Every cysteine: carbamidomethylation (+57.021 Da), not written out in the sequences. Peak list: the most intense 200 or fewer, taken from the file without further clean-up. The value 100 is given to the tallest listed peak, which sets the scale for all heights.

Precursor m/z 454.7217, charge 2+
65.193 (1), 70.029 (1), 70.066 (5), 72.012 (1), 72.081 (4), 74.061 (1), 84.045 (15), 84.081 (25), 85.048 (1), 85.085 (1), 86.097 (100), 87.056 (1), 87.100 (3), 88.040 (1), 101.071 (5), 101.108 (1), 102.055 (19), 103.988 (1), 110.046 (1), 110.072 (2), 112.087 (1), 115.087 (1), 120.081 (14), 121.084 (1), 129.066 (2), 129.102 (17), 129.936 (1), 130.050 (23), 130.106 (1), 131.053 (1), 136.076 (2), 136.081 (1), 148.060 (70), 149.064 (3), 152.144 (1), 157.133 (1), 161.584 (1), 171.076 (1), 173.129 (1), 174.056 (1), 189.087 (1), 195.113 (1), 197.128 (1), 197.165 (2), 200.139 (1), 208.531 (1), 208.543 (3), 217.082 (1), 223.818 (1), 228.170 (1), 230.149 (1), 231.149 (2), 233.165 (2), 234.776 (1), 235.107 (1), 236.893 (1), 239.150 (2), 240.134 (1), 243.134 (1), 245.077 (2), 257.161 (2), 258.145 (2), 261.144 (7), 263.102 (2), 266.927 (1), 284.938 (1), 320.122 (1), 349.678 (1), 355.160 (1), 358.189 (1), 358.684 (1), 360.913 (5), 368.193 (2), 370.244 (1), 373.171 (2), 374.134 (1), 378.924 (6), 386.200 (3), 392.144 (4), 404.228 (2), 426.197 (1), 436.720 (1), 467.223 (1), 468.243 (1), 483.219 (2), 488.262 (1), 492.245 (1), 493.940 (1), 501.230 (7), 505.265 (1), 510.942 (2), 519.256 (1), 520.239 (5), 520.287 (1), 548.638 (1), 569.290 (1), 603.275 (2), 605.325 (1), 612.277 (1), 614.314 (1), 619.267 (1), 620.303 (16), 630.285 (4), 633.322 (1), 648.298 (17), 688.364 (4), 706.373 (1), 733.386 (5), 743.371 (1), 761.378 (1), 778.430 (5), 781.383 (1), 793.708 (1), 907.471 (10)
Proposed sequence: GAKEDFLE (almost certain)
Formula: C40H61N9O15 | Precursor mass error: +0.1 ppm | Explained intensity: 78% | Organism: Homo sapiens | Precursor neutral mass: 907.429 Da | Order not shown by the fragments: G1-A2
Fragment annotation: E-H2O immonium 84.045, K-NH3 immonium 84.081, E-H2O immonium 13C 85.048, K-NH3 immonium 13C 85.085, L/I immonium 86.097, L/I immonium 13C 87.100, D immonium 88.040, a(2) 101.071, K immonium 101.108, E immonium 102.055, F immonium 120.081, F immonium 13C 121.084, b(2) 129.066, y(1)-H2O 130.050, y(1)-H2O 13C 131.053, y(1) 148.060, y(1) 13C 149.064, int. AK 200.139, int. ED-CO 217.082, int. KE-CO 230.149, int. DF-CO 235.107, b(3)-H2O 239.150, b(3)-NH3 240.134, y(2)-H2O 243.134, int. ED 245.077, b(3) 257.161, int. KE 258.145, y(2) 261.144, int. DF 263.102, int. KED-H2O 355.160, b(4)-H2O 368.193, int. KED 373.171, int. EDF-H2O 374.134, b(4) 386.200, int. EDF 392.144, b(5)-H2O 483.219, b(5) 501.230, int. KEDF 520.239, a(6) 620.303, b(6)-H2O 630.285, b(6) 648.298, a(7) 733.386, b(7)-H2O 743.371, b(7) 761.378

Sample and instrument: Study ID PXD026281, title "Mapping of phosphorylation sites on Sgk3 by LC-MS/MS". Sample origin: Homo sapiens. Sample details: strain: HEK 293T cells (expression host); material: purified recombinant Sgk3 protein; extract: GluC digest. Peptides were produced with Glu-C as the protease. The mass spectrometer was Q Exactive. Charge deconvolution was applied to those fragments whose charge was readable.